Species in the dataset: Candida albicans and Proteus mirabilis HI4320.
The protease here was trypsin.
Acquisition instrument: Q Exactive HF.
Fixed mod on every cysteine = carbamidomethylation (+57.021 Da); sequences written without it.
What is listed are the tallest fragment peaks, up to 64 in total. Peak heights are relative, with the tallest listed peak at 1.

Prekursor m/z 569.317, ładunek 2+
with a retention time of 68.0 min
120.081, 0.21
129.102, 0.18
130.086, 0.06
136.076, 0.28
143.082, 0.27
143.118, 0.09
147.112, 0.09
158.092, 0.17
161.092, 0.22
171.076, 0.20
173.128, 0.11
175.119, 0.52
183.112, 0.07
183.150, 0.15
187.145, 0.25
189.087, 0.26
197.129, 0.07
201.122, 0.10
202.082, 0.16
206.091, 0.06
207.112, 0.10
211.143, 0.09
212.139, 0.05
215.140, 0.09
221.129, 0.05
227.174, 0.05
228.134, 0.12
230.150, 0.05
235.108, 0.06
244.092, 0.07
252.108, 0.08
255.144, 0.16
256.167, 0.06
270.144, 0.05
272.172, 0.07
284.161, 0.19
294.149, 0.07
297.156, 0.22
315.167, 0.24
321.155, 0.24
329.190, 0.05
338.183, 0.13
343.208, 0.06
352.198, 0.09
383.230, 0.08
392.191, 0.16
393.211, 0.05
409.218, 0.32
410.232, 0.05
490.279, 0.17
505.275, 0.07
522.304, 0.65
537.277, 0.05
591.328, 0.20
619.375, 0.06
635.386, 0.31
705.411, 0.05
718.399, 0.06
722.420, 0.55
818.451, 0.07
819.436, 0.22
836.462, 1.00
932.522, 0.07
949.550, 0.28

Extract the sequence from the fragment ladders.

Precursor m/z 569.317, charge 2+, neutral mass 1136.619 Da.

y ladder, read from the C-terminal end, beginning with water plus a proton (19.018):
y1 175.119: +156.101 = R
y2 338.183: +163.064 = Y
y3 409.218: +71.035 = A
y4 522.304: +113.086 = L/I
y5 635.386: +113.082 = L/I
y6 722.420: +87.034 = S
y7 836.462: +114.042 = N
y8 949.550: +113.088 = L/I
Whole peptide (MH+) minus the last y ion: 188.08 = a gap that fits G + M, or S + T (order open)

What the steps support is [188.08 Da]LNSLLAYR; they leave the rest open. I and L are not distinguished.

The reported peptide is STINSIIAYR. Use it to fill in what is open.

Gap 188.08 -> ST (188.080)
Total: 1136.619 Da calculated, 1136.619 Da from the precursor.

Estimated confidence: near certain
Fragment assignments:
| m/z | ion |
|---|---|
| 136.076 | immonium Y |
| 158.092 | y1-17 |
| 161.092 | a2 |
| 171.076 | b2-18 |
| 173.128 | int. SI-28 |
| 175.119 | y1 |
| 183.112 | int. SI-18 |
| 189.087 | b2 |
| 201.122 | int. SI |
| 202.082 | int. NS |
| 207.112 | int. AY-28 |
| 227.174 | int. II |
| 228.134 | int. IN |
| 235.108 | int. AY |
| 284.161 | b3-18 |
| 297.156 | int. INS-18 |
| 315.167 | int. INS |
| 321.155 | y2-17 |
| 338.183 | y2 |
| 392.191 | y3-17 |
| 409.218 | y3 |
| 505.275 | y4-17 |
| 522.304 | y4 |
| 635.386 | y5 |
| 722.420 | y6 |
| 818.451 | y7-18 |
| 819.436 | y7-17 |
| 836.462 | y7 |
| 932.522 | y8-17 |
| 949.550 | y8 |
Further peaks fit a co-eluting peptide: TIHNAVEIQHADNQLTFAPR [z=4] - b2 215.140, y2 272.172, y3 343.208, b3 352.198, y4 490.279, b5 537.277, y5 591.328